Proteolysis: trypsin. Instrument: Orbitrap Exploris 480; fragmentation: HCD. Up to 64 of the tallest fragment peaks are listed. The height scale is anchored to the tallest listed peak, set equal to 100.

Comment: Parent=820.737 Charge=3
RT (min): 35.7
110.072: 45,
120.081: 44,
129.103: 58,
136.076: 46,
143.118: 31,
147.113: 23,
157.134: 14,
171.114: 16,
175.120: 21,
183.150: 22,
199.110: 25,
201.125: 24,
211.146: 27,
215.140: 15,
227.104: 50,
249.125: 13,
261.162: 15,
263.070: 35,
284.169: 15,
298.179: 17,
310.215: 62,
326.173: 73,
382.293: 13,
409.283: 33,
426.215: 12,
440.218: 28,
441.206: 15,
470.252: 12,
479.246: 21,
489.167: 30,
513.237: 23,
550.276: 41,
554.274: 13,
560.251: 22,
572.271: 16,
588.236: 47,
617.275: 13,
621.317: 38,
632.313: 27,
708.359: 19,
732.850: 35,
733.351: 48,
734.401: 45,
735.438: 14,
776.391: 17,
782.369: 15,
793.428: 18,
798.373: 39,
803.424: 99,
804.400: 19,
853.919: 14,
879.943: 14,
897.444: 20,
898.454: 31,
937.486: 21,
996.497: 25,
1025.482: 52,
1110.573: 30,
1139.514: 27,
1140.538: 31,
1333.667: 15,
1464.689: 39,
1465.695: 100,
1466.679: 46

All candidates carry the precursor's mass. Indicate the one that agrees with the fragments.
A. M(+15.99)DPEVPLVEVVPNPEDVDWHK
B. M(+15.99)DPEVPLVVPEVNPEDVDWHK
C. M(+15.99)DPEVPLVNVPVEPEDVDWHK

Best fit: B
Count the b and y ions that match: 12 for A, 15 for B and 11 for C.

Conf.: firm, 99%
Fragment annotation:
147.11	y1
284.17	y2
470.25	y3
1025.48	y8
513.24	y8²⁺
1139.51	y9
1464.69	y12
732.85	y12²⁺
782.37	y13²⁺
263.07	b2
489.17	b4
588.24	b5
798.37	b7
897.44	b8
996.50	b9
129.10	y1-H2O
879.94	y15-NH3²⁺
310.22	int VPL
326.17	int PEV
409.28	int VPLV
440.22	int PEVN
110.07	imm H
733.35	y12²⁺ M+1